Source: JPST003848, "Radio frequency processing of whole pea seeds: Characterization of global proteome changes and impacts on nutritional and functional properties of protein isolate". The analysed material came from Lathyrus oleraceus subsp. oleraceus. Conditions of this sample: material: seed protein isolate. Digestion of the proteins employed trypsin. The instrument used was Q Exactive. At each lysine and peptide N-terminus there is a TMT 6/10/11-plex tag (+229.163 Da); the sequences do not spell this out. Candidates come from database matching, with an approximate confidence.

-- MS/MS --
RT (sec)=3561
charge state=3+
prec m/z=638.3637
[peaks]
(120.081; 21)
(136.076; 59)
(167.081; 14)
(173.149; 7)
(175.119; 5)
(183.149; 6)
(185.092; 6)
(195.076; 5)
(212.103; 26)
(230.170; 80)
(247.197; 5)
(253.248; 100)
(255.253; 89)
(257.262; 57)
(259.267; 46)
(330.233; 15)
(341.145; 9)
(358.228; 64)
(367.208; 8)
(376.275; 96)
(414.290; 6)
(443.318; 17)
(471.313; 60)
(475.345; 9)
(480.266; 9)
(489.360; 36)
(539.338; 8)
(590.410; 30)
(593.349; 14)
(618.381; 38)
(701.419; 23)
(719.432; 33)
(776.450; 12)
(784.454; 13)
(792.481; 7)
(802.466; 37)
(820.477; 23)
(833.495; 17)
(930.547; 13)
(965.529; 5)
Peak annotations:
120.081,Imm-F
136.076,Imm-Y
212.103,internal PN
230.170,intact tag
330.233,a1
341.145,internal PNE
358.228,b1
376.275,y1
443.318,a2
471.313,b2
489.360,y2
590.410,y3
618.381,b3
701.419,b4-H2O
719.432,b4
792.481,a5
802.466,b5-H2O
820.477,b5
833.495,y5
930.547,y6
965.529,b6-H2O
Hits:
1. QIFTTYPNETLK, firm, 99%
Modified residues: only the fixed ones
Chemical formula: C83[13C]8H143N17[15N]2O25
Matched intensity: 63%
Cleavages seen: 10 of 11
Protein: GRAM domain-containing protein (KIW84_033158, A0A9D5B3C0)
Residues: 153-164
Species: Pisum sativum
Precursor neutral mass: 1912.069 Da